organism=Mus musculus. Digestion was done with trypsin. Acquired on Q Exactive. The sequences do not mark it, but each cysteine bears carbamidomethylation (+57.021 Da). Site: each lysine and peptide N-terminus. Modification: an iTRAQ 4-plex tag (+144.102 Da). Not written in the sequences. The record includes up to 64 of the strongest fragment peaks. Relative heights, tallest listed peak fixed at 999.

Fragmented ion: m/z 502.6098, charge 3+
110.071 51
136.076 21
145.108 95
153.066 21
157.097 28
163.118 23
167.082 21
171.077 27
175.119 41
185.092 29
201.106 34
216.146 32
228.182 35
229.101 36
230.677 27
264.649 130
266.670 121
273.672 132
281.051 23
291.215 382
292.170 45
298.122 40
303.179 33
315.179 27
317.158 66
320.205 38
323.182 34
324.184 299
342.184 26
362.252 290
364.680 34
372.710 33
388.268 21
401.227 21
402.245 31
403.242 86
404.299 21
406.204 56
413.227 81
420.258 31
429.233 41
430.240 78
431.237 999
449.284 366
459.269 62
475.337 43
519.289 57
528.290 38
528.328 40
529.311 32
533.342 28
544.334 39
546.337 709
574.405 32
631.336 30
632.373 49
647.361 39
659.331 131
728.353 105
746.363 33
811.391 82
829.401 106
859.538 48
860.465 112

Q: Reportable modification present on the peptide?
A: No, none.

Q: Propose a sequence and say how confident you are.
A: {"ASQPMSTLPSAK": "secure, 99%"}

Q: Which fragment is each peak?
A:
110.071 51 ?
136.076 21 ?
145.108 95 intact tag
153.066 21 ?
157.097 28 internal-PS-28
163.118 23 ?
167.082 21 internal-PS-18
171.077 27 ?
175.119 41 ?
185.092 29 internal-PS
201.106 34 internal-PM-28
216.146 32 b1
228.182 35 ?
229.101 36 internal-PM
230.677 27 ?
264.649 130 ?
266.670 121 ?
273.672 132 y4^2
281.051 23 ?
291.215 382 y1
292.170 45 ?
298.122 40 ?
303.179 33 b2
315.179 27 ?
317.158 66 ?
320.205 38 ?
323.182 34 ?
324.184 299 ?
342.184 26 ?
362.252 290 y2
364.680 34 ?
372.710 33 ?
388.268 21 ?
401.227 21 ?
402.245 31 ?
403.242 86 a3
404.299 21 ?
406.204 56 ?
413.227 81 b3-18
420.258 31 ?
429.233 41 ?
430.240 78 ?
431.237 999 b3
449.284 366 y3
459.269 62 ?
475.337 43 ?
519.289 57 ?
528.290 38 b4
528.328 40 y4-18
529.311 32 y4-17
533.342 28 ?
544.334 39 ?
546.337 709 y4
574.405 32 ?
631.336 30 a5
632.373 49 ?
647.361 39 ?
659.331 131 b5
728.353 105 b6-18
746.363 33 b6
811.391 82 ?
829.401 106 b7-18
859.538 48 ?
860.465 112 ?

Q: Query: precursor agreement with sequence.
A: Compared with the calculated m/z (502.6127), the error amounts to -5.8 ppm.